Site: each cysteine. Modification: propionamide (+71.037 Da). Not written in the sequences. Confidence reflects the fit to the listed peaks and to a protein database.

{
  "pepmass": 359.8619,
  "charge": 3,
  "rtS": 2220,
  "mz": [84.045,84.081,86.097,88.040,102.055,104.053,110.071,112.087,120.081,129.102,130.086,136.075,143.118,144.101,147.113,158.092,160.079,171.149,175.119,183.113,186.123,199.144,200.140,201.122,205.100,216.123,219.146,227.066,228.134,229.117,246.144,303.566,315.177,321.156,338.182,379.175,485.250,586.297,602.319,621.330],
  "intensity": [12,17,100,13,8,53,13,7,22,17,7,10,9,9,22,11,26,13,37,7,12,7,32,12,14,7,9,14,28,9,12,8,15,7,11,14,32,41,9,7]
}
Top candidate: VVNVSSIM(ox)GR (confidence 0.90)
Modified residues: oxidation on M8; Elemental formula: C44H80N14O15S; Bond coverage: 3 of 9; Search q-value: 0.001; Species: Bos taurus; Precursor neutral mass: 1076.564 Da; Stretches of unproven order: N3-I7, M8-G9
Interpreted peaks: 175.12 = y1, 379.18 = y3, 199.14 = b2, 158.09 = y1-NH3, 315.18 = y3-CH4SO, 171.15 = a2, 86.10 = imm(L/I), 104.05 = imm(M), 112.09 = imm(R-NH3)

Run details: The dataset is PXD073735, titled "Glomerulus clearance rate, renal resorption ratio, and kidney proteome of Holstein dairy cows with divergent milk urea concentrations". Sample: Bos taurus. Recorded for this sample: strain: German Holstein; material: kidney cortex and medulla; medium: total mixed ration, 15% crude protein. Digested with trypsin. Measured on Q Exactive HF.